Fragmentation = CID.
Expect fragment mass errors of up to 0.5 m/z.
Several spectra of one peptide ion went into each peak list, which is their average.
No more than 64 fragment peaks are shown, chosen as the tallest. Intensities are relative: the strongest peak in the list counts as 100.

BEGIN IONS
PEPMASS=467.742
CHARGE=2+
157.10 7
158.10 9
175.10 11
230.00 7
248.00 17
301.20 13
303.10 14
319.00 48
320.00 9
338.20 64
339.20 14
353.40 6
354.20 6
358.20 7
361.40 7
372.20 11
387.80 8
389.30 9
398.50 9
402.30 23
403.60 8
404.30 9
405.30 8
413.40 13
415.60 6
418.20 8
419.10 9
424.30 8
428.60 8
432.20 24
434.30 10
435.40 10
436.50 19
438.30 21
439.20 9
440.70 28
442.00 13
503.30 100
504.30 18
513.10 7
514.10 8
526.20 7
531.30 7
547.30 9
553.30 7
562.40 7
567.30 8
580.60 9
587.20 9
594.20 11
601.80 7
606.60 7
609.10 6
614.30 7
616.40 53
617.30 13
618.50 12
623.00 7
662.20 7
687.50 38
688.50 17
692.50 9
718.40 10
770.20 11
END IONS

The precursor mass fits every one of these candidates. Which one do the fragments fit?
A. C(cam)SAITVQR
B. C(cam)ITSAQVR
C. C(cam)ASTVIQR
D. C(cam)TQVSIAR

A, sequence C(cam)SAITVQR. Matched b and y ions per candidate: 10 for A, 3 for B, 5 for C and 2 for D.

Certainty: 0.99
What each peak is: 157.10 is y1-H2O | 158.10 is y1-NH3 | 175.10 is y1 | 230.00 is b2-H2O | 248.00 is b2 | 301.20 is b3-H2O | 303.10 is y2 | 319.00 is b3 | 387.80 is y7++ | 402.30 is y3 | 432.20 is b4 | 503.30 is y4 | 504.30 is y4 isotope | 614.30 is b6-H2O | 616.40 is y5 | 617.30 is y5 isotope | 687.50 is y6 | 688.50 is y6 isotope